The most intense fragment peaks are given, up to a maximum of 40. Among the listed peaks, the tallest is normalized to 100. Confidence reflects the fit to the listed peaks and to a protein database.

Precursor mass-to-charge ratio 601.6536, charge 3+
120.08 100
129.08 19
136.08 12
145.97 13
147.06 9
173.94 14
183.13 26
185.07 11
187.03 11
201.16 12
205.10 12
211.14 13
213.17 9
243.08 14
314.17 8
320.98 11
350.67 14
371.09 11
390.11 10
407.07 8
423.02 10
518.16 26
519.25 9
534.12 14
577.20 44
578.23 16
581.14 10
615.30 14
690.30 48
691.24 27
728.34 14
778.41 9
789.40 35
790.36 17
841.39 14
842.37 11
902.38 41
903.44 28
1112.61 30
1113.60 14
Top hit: (+42.01)-MFGGQQPILVLSQNTK (very high)
Modifications: acetylation on the N-terminus | Theoretical neutral mass: 1801.9397 Da | Mass error: -0.4 ppm | Share of listed intensity explained: 58% | Cleavages seen: 9 of 15 | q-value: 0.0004 | Source protein: T-complex protein 1 subunit gamma (CCT3, P48605) | Residues: 1-16
Matched peaks:
120.08 → F immonium
129.08 → y1-H2O
145.97 → a1
147.06 → y1
173.94 → b1
320.98 → b2
407.07 → a4
577.20 → y5
578.23 → y5 13C
690.30 → y6
778.41 → b14²⁺
789.40 → y7
790.36 → y7 13C
902.38 → y8
903.44 → y8 13C
1112.61 → y10

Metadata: Species listed for the study: Drosophila melanogaster and Homo sapiens. For digestion, trypsin was used. The experiment used Orbitrap Fusion as its mass spectrometer. Fragment masses are of low resolution, good to about 0.5 m/z.